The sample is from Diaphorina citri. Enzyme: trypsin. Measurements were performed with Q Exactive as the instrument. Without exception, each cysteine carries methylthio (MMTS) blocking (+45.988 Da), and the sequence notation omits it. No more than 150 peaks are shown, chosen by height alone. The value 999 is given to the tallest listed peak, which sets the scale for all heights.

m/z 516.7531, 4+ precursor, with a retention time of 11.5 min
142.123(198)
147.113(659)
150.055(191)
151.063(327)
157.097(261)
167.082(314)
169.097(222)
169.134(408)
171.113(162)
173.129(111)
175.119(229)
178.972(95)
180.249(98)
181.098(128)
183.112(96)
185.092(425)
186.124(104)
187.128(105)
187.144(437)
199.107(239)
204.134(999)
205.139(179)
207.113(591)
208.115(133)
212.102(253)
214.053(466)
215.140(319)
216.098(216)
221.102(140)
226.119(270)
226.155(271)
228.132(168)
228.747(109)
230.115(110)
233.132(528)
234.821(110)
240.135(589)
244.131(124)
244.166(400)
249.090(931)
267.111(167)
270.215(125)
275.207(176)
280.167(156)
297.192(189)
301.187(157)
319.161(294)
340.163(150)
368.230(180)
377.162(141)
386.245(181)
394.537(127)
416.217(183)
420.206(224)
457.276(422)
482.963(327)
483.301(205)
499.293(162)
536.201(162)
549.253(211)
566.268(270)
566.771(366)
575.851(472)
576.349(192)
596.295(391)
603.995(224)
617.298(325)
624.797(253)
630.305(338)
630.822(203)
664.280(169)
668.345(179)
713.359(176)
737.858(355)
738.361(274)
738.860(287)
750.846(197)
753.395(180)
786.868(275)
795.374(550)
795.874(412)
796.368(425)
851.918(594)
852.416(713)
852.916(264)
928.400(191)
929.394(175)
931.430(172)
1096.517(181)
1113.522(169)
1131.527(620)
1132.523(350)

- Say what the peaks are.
  y1 +K: 147.113
y2 +G: 204.134
y3 +N[Deamidated]: 319.161
y4 +T: 420.206
y5 +E: 549.253
y6 +D: 664.280
y10: 1131.527
y10++: 566.268
y13++ +SQK: 737.858
y14++ +D: 795.374
y15++ +I: 851.918
y16+++ +M[Oxidation]: 617.298
b2 +IT: 215.140
y2-H2O: 186.124
y10-H2O: 1113.522
y14-NH3++: 786.868
a2: 187.144
internal PNQ: 340.163
y2 isotope: 205.139
y10++ isotope: 566.771
y13++ isotope: 738.361
y13++ 2nd isotope: 738.860
y14++ isotope: 795.874
y15++ isotope: 852.416
y15++ 2nd isotope: 852.916
y10 isotope: 1132.523

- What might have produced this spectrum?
  1) ITM[Oxidation]IDSQKPNQKDETN[Deamidated]GK (confidence 0.99)

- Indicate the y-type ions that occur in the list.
  y1, y2, y3, y4, y5, y6, y10, y13, y14, y15 and y16.

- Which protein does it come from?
  Uncharacterized protein PFB0145c-like (LOC103511844, A0A3Q0J3L7), residues 330 to 347.